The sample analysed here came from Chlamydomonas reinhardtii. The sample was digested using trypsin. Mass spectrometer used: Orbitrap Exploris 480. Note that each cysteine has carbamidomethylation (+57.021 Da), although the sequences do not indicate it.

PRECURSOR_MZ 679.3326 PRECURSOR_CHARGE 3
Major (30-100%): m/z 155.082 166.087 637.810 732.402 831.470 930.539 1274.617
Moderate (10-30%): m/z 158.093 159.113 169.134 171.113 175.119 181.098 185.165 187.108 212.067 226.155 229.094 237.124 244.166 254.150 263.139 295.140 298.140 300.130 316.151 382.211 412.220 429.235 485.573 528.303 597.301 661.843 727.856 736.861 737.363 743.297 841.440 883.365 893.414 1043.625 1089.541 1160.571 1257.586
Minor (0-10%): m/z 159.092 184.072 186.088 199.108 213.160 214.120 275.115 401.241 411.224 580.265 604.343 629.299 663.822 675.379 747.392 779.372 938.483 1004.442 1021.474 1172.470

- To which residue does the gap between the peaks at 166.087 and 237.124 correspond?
  Between the peaks lies a gap of 71.037, matching alanine (A), for which the residue mass is 71.037.

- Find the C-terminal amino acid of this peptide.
  Phenylalanine (F).

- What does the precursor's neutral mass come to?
  The value is 2034.976 Da, the product of (m/z − 1.00728) and 3.

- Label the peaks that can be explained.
  y1+: 166.087
y2+: 237.124
b2+: 155.082
b3+: 254.150
b4+: 382.211
b10+: 1089.541
b11+: 1160.571
b12+: 1274.617
b12++: 637.810
b14++: 736.861
b12-NH3+: 1257.586
b12-NH3++: 629.299
b14-H2O++: 727.856
a3+: 226.155
internal NNA: 300.130
internal NPTV: 412.220
internal PTVNNA: 597.301
b14++ 13C: 737.363

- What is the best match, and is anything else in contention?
  GPVQNLDDHLANPTVNNAF (very strong, 99%)